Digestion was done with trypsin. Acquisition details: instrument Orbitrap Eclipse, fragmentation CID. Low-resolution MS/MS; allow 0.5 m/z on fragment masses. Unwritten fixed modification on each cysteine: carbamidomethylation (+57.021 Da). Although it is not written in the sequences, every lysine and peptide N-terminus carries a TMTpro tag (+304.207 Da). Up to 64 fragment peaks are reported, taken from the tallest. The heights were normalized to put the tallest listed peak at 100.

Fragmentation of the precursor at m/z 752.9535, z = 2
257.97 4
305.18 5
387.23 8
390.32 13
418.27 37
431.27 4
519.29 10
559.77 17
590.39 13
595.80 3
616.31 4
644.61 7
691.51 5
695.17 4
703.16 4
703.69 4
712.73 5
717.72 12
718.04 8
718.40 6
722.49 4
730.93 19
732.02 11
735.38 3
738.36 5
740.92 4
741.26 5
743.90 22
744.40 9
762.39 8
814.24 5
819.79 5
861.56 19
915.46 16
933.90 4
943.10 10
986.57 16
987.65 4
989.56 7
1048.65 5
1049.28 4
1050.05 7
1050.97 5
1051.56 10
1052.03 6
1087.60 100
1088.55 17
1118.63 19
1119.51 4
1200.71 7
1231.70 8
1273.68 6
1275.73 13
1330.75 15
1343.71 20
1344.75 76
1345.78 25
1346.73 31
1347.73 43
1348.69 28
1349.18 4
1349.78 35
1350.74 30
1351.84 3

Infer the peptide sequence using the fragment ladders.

Precursor (2+) at m/z 752.9535: neutral mass 1503.892 Da.

y series, reading in from the C-terminus, initial value water plus a proton (19.018):
y 387.23: +368.21 = a gap (residues unknown)
y 915.46: +528.23 = a gap (residues unknown)
y 986.57: +71.11 = A
y 1087.60: +101.03 = T
Intact peptide (MH+) less the final y ion: 417.30 = L/I with the terminal +304.21

Beginning at a proton (1.007), read the b ions from the N-terminus:
b1 418.27: +417.26 = L/I with the terminal +304.21
b2 519.29: +101.02 = T
b3 590.39: +71.10 = A
b4 691.51: +101.12 = T
b5 762.39: +70.88 = A
b6 861.56: +99.17 = V
b7 989.56: +128.00 = Q
b8 1118.63: +129.07 = E
b9 1231.70: +113.07 = L/I
b10 1330.75: +99.05 = V
MH+ - H2O - last b ion: 156.14 = R

The match is the peptide ITATAVQELVR. Its calculated mass is 1503.895 Da. The masses do not tell L from I, so that choice is not read from the ladders.

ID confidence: almost certain
Matched peaks:
1087.60: y10
418.27: b1
743.90: precursor-H2O(2+)
861.56: b6
1118.63: b8
1088.55: y10+i
986.57: y9
915.46: y8
1330.75: b10
390.32: a1
590.39: b3
519.29: b2
762.39: b5
387.23: y3
1231.70: b9
989.56: b7
691.51: b4
1119.51: b8+i
987.65: y9+i